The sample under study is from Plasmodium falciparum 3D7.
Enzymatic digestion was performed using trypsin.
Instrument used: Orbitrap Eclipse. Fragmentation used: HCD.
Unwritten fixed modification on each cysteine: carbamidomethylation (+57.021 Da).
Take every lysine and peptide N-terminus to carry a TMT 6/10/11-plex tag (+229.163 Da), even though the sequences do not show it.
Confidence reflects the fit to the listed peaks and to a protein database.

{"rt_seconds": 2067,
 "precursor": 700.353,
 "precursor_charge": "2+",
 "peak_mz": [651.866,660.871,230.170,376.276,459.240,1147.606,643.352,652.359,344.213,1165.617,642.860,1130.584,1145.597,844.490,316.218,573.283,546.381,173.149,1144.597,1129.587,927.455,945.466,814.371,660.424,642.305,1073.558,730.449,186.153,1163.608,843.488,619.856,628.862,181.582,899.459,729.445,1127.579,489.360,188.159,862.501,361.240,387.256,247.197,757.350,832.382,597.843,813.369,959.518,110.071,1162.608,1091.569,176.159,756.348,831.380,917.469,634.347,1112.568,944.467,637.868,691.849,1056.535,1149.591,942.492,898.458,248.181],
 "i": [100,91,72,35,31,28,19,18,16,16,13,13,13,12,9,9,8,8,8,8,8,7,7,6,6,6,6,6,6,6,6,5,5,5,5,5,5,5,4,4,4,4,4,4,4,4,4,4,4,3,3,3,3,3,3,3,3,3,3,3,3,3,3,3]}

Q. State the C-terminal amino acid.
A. Lysine (K)

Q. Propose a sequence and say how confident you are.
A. NDNS(ph)NGIK [99%]

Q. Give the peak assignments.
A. whole tag (230.170), a1 (316.218), b1 (344.213), y1 (376.276), b2 (459.240), y2 (489.360), y3 (546.381), b3 (573.283), b4-98 (642.305), y4 (660.424), y5-98 (729.445), b5-98 (756.348), b6-98 (813.369), y6-98 (843.488)

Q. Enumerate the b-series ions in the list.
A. b1, b2 and b3.

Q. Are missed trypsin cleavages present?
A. Zero missed sites.